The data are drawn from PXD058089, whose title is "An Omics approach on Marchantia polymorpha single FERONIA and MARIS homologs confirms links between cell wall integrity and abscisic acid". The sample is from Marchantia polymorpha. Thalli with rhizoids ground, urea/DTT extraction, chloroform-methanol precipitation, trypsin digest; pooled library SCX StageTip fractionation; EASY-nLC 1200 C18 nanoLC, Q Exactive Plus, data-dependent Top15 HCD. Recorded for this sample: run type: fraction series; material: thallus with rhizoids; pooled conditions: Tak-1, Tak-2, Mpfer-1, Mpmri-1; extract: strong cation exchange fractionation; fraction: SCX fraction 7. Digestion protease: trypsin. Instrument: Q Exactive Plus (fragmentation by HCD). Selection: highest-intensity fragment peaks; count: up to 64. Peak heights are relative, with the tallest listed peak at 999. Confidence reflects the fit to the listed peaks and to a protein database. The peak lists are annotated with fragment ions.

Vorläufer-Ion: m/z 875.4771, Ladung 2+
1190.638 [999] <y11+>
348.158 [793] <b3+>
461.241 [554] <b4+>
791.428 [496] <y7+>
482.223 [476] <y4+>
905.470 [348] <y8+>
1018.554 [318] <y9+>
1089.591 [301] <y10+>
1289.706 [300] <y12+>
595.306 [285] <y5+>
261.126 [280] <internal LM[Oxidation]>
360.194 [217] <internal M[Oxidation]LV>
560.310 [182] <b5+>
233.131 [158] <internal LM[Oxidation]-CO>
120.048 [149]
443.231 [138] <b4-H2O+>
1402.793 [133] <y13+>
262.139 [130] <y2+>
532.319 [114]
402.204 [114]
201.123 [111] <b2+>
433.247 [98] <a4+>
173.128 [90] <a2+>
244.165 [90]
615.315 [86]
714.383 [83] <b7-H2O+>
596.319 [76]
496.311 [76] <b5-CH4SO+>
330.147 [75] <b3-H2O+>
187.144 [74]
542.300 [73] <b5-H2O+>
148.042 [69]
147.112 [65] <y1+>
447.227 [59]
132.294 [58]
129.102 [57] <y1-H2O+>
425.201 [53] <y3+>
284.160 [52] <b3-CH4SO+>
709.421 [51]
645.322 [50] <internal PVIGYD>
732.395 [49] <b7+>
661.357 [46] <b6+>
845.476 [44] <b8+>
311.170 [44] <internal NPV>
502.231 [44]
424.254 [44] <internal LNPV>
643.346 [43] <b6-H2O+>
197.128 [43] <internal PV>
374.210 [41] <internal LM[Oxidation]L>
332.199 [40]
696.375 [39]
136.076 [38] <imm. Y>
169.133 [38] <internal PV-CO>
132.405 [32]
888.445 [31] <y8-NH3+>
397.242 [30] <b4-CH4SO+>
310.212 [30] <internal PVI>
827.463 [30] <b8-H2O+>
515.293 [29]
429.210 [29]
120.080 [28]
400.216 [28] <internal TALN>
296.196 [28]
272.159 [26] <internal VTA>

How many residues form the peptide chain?
It contains 16 residues.

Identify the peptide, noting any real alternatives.
- SLM[Oxidation]LVTALNPVIGYDK	0.99

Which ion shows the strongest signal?
The peak at m/z 1190.638 comes from y11+, that is, the last 11 residues (TALNPVIGYDK), charge 1+.

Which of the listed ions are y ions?
y1, y2, y3, y4, y5, y7, y8, y9, y10, y11, y12 and y13.

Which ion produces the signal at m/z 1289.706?
The peak at m/z 1289.706 belongs to y12+, i.e. the last 12 residues (VTALNPVIGYDK), charge 1+.